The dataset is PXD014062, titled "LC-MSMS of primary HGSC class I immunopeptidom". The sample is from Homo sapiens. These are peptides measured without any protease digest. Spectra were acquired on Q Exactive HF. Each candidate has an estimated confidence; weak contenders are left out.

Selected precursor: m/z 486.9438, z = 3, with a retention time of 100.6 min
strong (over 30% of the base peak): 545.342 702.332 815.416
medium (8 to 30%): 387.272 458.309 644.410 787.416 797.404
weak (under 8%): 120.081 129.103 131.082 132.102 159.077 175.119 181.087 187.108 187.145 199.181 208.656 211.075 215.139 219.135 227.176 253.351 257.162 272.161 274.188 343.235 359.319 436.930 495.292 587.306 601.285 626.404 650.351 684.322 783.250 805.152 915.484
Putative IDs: {"KTIEDDLVSALVR": "very high"}
Elemental formula: C63H111N17O22
Monoisotopic mass: 1457.8090 Da
Explained intensity: 88%
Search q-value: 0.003
Protein: Pseudouridylate synthase 1 homolog (PUS1, Q9Y606)
Species: Homo sapiens
Measured neutral mass: 1457.810 Da
Explained peaks: {"545.342": "y(5)", "815.416": "b(7)", "702.332": "b(6)", "644.410": "y(6)", "458.309": "y(4)", "387.272": "y(3)", "797.404": "b(7)-H2O", "787.416": "a(7)", "175.119": "y(1)", "684.322": "b(6)-H2O", "274.188": "y(2)", "131.082": "SA-CO internal", "272.161": "SAL internal", "587.306": "b(5)", "215.139": "TI internal", "343.235": "b(3)", "159.077": "SA internal", "626.404": "y(6)-H2O", "187.145": "TI-CO internal", "257.162": "y(2)-NH3", "187.108": "VS internal"}